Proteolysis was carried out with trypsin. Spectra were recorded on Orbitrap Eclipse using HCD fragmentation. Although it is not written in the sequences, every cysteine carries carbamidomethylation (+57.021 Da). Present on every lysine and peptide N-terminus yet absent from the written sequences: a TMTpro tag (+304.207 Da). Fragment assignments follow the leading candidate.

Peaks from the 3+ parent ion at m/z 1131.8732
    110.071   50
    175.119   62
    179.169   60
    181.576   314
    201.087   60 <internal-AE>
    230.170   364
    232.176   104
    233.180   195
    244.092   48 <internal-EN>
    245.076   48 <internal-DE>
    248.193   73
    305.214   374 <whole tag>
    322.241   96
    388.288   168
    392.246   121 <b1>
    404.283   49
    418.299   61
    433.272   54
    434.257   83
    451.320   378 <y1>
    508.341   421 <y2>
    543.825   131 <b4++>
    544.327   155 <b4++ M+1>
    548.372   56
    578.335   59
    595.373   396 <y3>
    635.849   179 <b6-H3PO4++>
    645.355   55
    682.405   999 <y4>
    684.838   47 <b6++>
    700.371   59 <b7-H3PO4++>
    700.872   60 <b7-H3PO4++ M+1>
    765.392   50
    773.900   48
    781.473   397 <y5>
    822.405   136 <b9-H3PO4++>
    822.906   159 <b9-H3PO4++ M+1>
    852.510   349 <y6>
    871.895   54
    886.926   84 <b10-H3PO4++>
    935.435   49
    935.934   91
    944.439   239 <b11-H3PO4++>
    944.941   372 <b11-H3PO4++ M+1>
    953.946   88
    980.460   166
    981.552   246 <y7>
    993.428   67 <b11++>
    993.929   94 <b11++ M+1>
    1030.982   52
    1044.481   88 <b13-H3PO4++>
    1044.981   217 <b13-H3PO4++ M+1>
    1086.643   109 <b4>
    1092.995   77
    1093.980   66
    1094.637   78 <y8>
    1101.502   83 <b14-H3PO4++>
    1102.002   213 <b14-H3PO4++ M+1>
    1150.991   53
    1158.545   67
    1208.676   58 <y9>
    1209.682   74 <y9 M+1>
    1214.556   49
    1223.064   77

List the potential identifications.
1. SKFDS(+79.97)DEEDEDAENLEAVSSGK - 0.99

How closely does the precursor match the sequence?
From the calculated m/z, 1131.8728, an error of +0.3 ppm follows.